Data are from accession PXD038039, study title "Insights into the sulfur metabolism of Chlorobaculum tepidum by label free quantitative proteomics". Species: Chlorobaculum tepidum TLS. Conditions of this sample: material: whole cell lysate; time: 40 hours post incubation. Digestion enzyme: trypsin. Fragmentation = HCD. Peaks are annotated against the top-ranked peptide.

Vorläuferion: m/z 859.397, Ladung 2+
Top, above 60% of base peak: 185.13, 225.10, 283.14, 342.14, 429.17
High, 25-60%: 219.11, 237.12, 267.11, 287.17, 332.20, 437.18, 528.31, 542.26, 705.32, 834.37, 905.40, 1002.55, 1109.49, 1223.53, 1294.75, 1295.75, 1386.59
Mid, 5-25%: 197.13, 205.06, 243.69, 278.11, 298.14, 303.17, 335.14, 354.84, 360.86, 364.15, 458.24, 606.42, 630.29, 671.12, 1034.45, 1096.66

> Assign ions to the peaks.
y3 +HEG = 342.14, y4 +S = 429.17, y5 +L = 542.26, y6 +Y = 705.32, y7 +E = 834.37, y8 +A = 905.40, y10 +GF = 1109.49, y11 +N = 1223.53, y12 +Y = 1386.59, b2 +LA = 185.13, b3 +F = 332.20, y9-H2O = 1034.45, int AF = 219.11, int SH = 225.10, int HE = 267.11, int YN = 278.11, int YNG = 335.14, int AEY = 364.15

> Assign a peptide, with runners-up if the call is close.
LAFYNGFAEYLSHEG - secure

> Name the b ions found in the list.
b2 and b3.

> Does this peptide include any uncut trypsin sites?
Missed cleavages: none.

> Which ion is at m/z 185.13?
m/z 185.13 is b2: the first 2 residues (LA), charge 1+.

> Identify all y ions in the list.
y3, y4, y5, y6, y7, y8, y10, y11 and y12.